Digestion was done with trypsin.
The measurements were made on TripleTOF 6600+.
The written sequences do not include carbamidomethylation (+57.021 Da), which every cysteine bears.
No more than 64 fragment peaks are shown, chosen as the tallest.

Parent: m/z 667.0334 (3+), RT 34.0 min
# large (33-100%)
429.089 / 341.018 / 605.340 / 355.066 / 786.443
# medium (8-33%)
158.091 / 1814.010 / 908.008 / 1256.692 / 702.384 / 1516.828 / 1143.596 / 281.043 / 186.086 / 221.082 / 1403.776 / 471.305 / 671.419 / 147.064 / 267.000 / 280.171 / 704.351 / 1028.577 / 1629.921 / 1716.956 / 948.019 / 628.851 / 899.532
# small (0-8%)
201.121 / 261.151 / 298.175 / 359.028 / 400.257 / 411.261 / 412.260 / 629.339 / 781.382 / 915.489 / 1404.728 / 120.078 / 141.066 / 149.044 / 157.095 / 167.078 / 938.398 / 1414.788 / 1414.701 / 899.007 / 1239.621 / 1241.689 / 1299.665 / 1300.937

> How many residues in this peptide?
Residues: 18.

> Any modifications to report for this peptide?
No, none to report.

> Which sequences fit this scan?
#1 NAPSIIFIDEIDSIAPKR (99%)

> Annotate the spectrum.
| m/z | ion |
|---|---|
| 471.305 | y4 |
| 671.419 | y6 |
| 786.443 | y7 |
| 899.532 | y8 |
| 1028.577 | y9 |
| 1143.596 | y10 |
| 1256.692 | y11 |
| 628.851 | y11 2+ |
| 1403.776 | y12 |
| 702.384 | y12 2+ |
| 1516.828 | y13 |
| 1629.921 | y14 |
| 1716.956 | y15 |
| 1814.010 | y16 |
| 605.340 | y16 3+ |
| 186.086 | b2 |
| 899.007 | y16-NH3 2+ |
| 158.091 | a2 |
| 298.175 | internal PSI |
| 411.261 | internal PSII |